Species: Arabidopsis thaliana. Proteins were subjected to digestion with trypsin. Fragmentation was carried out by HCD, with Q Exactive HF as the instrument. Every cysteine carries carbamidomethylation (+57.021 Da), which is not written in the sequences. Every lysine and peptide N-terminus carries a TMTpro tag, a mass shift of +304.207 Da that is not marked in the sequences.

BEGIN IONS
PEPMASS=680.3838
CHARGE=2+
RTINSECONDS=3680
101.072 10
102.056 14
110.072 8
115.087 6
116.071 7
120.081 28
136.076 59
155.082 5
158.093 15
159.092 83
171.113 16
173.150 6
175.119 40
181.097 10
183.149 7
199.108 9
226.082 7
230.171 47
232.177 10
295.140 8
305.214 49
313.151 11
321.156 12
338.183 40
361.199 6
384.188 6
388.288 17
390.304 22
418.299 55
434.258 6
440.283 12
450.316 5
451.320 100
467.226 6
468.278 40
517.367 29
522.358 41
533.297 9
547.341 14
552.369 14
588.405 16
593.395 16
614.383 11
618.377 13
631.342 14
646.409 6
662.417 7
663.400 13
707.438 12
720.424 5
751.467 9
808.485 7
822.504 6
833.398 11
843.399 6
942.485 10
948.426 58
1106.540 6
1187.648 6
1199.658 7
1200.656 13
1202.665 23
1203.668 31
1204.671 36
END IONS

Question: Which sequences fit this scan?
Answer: IVAYAAEYR, 99%

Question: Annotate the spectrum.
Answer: 175.119 is y1; 338.183 is y2; 467.226 is y3; 843.399 is y7; 418.299 is b1; 517.367 is b2; 588.405 is b3; 751.467 is b4; 822.504 is b5; 158.093 is y1-NH3; 321.156 is y2-NH3; 390.304 is a1; 102.056 is immonium E; 136.076 is immonium Y; 305.214 is whole tag

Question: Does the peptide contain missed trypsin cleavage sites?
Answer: The peptide contains none.

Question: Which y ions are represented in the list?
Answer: y1, y2, y3 and y7.

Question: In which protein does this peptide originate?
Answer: Glutathione S-transferase U20 (GSTU20, Q8L7C9), residues 205 to 213 (shared; other genes: 2).